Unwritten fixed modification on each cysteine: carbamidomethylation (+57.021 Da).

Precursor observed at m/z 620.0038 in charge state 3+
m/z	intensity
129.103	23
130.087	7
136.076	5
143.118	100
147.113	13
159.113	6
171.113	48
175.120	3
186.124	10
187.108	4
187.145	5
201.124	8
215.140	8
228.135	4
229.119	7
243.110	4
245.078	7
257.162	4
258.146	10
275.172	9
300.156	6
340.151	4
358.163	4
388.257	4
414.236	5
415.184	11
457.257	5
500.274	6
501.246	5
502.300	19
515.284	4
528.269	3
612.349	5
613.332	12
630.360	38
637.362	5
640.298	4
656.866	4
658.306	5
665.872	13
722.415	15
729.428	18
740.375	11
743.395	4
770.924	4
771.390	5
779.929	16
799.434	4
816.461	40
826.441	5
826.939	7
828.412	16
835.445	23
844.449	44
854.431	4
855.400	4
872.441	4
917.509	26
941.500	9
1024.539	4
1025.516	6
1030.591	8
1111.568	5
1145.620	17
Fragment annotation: y1-H2O 129.103, y1-NH3 130.087, a2 143.118, y1 147.113, int. SV-CO 159.113, b2 171.113, int. GK 186.124, int. SV 187.108, int. LT-CO 187.145, int. VE-CO 201.124, int. LT 215.140, int. VQ 228.135, int. VE 229.119, int. QN 243.110, int. ED 245.078, y2-H2O 257.162, y2-NH3 258.146, y2 275.172, b3 300.156, int. EDL-H2O 340.151, int. EDL 358.163, y3 388.257, int. DLGK 414.236, b4 415.184, a5 500.274, y4 502.300, b5 528.269, y5-NH3 613.332, y5 630.360, y11²⁺ 637.362, y12-H2O²⁺ 656.866, y12²⁺ 665.872, y13²⁺ 722.415, y6 729.428, y14-H2O²⁺ 770.924, y14²⁺ 779.929, y7-NH3 799.434, y7 816.461, b8 828.412, y15-H2O²⁺ 835.445, y15²⁺ 844.449, y8 917.509, b9 941.500, b10-H2O 1024.539, b10-NH3 1025.516, y9 1030.591, b11-H2O 1111.568, y10 1145.620
First choice: AVEDLGKDLTSVQNLQK - secure
Elemental formula: C79H136N22O29; Calculated mass: 1856.9844 Da; Backbone bonds with an ion: 15 of 16; Measured neutral mass: 1856.990 Da; Termini: one end was not made by the enzyme

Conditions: The digest was prepared with trypsin. Fragmentation was carried out by HCD, with Q Exactive as the instrument.